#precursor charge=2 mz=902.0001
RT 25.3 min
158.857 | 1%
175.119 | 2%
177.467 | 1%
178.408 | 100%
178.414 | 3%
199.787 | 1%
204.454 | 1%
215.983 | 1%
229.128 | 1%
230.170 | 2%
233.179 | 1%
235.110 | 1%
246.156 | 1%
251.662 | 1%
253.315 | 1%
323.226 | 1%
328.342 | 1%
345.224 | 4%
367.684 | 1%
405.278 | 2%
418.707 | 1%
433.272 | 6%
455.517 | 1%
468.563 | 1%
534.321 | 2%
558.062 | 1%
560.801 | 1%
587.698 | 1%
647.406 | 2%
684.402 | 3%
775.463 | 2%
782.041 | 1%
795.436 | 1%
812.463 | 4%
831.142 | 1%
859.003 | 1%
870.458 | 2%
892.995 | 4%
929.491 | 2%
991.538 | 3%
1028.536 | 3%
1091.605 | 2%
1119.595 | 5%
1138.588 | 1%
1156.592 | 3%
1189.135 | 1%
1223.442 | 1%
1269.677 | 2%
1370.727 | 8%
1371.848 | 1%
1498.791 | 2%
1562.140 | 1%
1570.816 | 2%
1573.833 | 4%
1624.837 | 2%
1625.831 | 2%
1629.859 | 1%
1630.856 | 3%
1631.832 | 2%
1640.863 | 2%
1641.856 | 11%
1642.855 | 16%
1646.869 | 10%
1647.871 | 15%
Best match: (tmtpro)-QTLQSEQPLQ(deam)VAR
Confidence: 95%
Formula: C71[13C]7H132N20[15N]2O26; Monoisotopic mass: 1801.9859 Da; Precursor mass error: -0.1 ppm; Intensity explained: 23%; Bond coverage: 9 of 12; Protein: 26S proteasome regulatory subunit 7 (PSMC2, P35998); Location: 85-97; Order not fixed by the main ion series: S5-E6, P8-Q10
Fragment annotation: {"175.119": "y(1)", "246.156": "y(2)", "345.224": "y(3)", "684.402": "y(6)", "812.463": "y(7)", "1028.536": "y(9)", "1156.592": "y(10)", "1269.677": "y(11)", "1370.727": "y(12)", "433.272": "b(1)", "534.321": "b(2)", "647.406": "b(3)", "775.463": "b(4)", "991.538": "b(6)", "1119.595": "b(7)", "229.128": "y(2)-NH3", "795.436": "y(7)-NH3", "1138.588": "y(10)-H2O", "405.278": "a(1)", "1091.605": "a(7)", "892.995": "precursor-H2O²⁺"}

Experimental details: Organism of origin: Homo sapiens. The sample: strain: HCT116; material: cell lysate; extract: soluble fraction after 48-58 °C heat gradient; multiplexed treatments: water control, O-acetyl-ADP-ribose, ADP-ribose, nicotinamide, NAD, AMP (1 mM each). The protein sample was treated with trypsin for digestion. Acquisition details: instrument Orbitrap Fusion Lumos, fragmentation HCD.